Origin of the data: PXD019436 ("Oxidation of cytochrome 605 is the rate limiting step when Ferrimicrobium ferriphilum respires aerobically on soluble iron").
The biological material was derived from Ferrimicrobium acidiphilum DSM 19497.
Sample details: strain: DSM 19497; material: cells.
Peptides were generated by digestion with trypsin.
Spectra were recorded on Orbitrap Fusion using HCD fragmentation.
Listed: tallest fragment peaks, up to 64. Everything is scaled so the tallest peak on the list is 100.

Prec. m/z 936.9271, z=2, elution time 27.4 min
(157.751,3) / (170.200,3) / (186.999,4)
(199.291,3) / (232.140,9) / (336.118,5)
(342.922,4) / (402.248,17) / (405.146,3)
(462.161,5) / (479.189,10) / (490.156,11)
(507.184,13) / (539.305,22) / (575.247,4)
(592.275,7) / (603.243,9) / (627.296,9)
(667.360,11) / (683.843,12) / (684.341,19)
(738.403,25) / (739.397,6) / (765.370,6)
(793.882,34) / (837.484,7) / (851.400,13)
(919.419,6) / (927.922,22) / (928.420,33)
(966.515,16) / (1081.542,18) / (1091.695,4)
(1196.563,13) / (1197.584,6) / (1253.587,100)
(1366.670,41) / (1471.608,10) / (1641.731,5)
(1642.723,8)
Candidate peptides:
1. GNDGYIGDDEVAQHGIGR (high, 99%)
Chemical formula: C77H117N25O30 | Mass error: -0.1 ppm | Bond coverage: 13 of 17 | Protein match: 1,4-dihydroxy-2-naphthoyl-CoA synthase (menB1, A0A0D8FU93) | Neutral mass: 1871.840 Da | Residues whose order the peaks leave open: G1-N2, E10-V11, G15-I16, G17-R18
Fragment matches:
(157.751,3) "unassigned" / (170.200,3) "unassigned" / (186.999,4) "unassigned"
(199.291,3) "unassigned" / (232.140,9) "y2" / (336.118,5) "internal-DGY"
(342.922,4) "unassigned" / (402.248,17) "y4" / (405.146,3) "unassigned"
(462.161,5) "unassigned" / (479.189,10) "a5" / (490.156,11) "b5-NH3"
(507.184,13) "b5" / (539.305,22) "y5" / (575.247,4) "unassigned"
(592.275,7) "unassigned" / (603.243,9) "b6-NH3" / (627.296,9) "y12++"
(667.360,11) "y6" / (683.843,12) "y13++" / (684.341,19) "y13++ M+1"
(738.403,25) "y7" / (739.397,6) "unassigned" / (765.370,6) "y14++"
(793.882,34) "y15++" / (837.484,7) "unassigned" / (851.400,13) "y16++"
(919.419,6) "unassigned" / (927.922,22) "prec-H2O++" / (928.420,33) "prec-NH3++"
(966.515,16) "y9" / (1081.542,18) "y10" / (1091.695,4) "unassigned"
(1196.563,13) "y11" / (1197.584,6) "unassigned" / (1253.587,100) "y12"
(1366.670,41) "y13" / (1471.608,10) "b14" / (1641.731,5) "b16"
(1642.723,8) "b16 M+1"